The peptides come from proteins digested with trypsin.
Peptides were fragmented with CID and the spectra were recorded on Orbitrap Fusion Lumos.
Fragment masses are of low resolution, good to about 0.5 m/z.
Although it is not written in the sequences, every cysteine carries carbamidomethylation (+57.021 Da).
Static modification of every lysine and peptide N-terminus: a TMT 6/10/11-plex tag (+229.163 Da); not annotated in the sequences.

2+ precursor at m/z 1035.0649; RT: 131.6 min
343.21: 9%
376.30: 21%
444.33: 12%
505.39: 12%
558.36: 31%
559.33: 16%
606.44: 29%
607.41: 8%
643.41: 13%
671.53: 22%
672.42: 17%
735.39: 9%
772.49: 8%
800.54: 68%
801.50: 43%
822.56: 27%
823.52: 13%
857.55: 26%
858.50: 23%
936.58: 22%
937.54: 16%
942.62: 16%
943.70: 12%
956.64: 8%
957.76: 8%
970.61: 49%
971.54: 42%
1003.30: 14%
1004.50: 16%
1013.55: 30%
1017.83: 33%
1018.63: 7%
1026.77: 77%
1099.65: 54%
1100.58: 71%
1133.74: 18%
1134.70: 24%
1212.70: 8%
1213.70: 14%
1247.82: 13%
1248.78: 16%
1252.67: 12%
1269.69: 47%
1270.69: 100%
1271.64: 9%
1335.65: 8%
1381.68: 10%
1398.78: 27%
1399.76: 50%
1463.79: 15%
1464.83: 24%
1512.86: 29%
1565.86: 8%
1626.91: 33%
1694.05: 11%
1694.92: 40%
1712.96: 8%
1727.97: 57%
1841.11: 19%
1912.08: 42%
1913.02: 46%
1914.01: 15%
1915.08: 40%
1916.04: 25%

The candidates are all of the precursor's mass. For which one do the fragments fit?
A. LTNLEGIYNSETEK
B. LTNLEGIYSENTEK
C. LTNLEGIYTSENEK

It's A: LTNLEGIYNSETEK.

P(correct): 0.99
Matched peaks: b1 343.21; y1 376.30; b2 444.33; y2 505.39; b3 558.36; y3 606.44; y3 isotope 607.41; a4 643.41; b4 671.53; y4 735.39; a5 772.49; b5 800.54; b5 isotope 801.50; y5 822.56; y5 isotope 823.52; b6 857.55; y6 936.58; y6 isotope 937.54; a7 942.62; b7 970.61; y7 1099.65; b8 1133.74; y8 1212.70; b9 1247.82; y9-17 1252.67; y9 1269.69; y10-17 1381.68; y10 1398.78; b11 1463.79; b13 1694.05